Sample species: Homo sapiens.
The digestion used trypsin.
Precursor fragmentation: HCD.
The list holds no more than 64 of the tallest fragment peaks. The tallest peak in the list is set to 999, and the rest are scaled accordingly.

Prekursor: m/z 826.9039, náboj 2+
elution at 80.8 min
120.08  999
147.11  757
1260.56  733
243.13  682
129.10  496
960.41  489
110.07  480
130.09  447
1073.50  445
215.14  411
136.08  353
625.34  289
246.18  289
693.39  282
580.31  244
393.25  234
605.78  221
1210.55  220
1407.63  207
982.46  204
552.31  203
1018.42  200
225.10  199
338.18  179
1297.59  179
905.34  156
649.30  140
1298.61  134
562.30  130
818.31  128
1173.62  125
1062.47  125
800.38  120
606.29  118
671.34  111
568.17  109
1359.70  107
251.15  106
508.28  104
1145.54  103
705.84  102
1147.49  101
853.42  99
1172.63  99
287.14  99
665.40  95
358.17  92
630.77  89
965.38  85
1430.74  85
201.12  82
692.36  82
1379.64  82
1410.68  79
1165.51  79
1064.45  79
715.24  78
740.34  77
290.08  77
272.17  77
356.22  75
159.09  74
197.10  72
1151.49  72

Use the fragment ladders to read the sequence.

The precursor m/z of 826.9039 at charge 2+ translates to a neutral mass of 1651.793 Da.

Starting from water plus a proton (19.018), the y series reads from the C-terminus:
y1 147.11: +128.09 = K
y2 246.18: +99.07 = V
y3 393.25: +147.07 = F
y4 508.28: +115.03 = D
y5 671.34: +163.06 = Y
y6 800.38: +129.04 = E
y7 960.41: +160.03 = C(+57.02)
y8 1073.50: +113.09 = L/I
y9 1210.55: +137.05 = H
y10 1297.59: +87.04 = S
y11 1410.68: +113.09 = L/I
MH+ minus the last y ion: 242.12 = a gap consistent with E + L/I, or K + N, or N + Q

b series, read from the N-terminus, beginning at a proton (1.007):
b2 243.13: +242.12 = a gap consistent with E + L/I, or K + N
b3 356.22: +113.09 = L/I
b5 580.31: +224.09 = a gap consistent with H + S
b6 693.39: +113.08 = L/I
b7 853.42: +160.03 = C(+57.02)
b8 982.46: +129.04 = E
b9 1145.54: +163.08 = Y
b10 1260.56: +115.02 = D
b11 1407.63: +147.07 = F
Last b ion to MH+ minus water: 227.16 = a gap consistent with K + V

From these steps alone: {242.12}LSHLC(+57.02)EYDFVK. Leu and Ile weigh the same, so both are written L.

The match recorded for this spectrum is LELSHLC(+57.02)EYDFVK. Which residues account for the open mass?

- LE: calculated 242.127, observed 242.12
Peptide mass: 1651.792 Da (calculated).

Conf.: 0.99
Peak annotations:
* 120.08 = immonium F
* 147.11 = y1
* 1260.56 = b10
* 243.13 = b2
* 129.10 = y1-H2O
* 960.41 = y7
* 110.07 = immonium H
* 130.09 = y1-NH3
* 1073.50 = y8
* 215.14 = a2
* 136.08 = immonium Y
* 246.18 = y2
* 693.39 = b6
* 580.31 = b5
* 393.25 = y3
* 605.78 = y9++
* 1210.55 = y9
* 1407.63 = b11
* 982.46 = b8
* 552.31 = a5
* 225.10 = int(SH)
* 338.18 = int(LSH)
* 1297.59 = y10
* 649.30 = y10++
* 562.30 = b5-H2O
* 800.38 = y6
* 671.34 = y5
* 568.17 = int(C(+57.02)EYD)
* 251.15 = int(HL)
* 508.28 = y4
* 1145.54 = b9
* 705.84 = y11++
* 853.42 = b7
* 665.40 = a6
* 201.12 = int(LS)
* 1379.64 = a11
* 1410.68 = y11
* 290.08 = int(C(+57.02)E)
* 356.22 = b3
* 197.10 = int(SH-CO)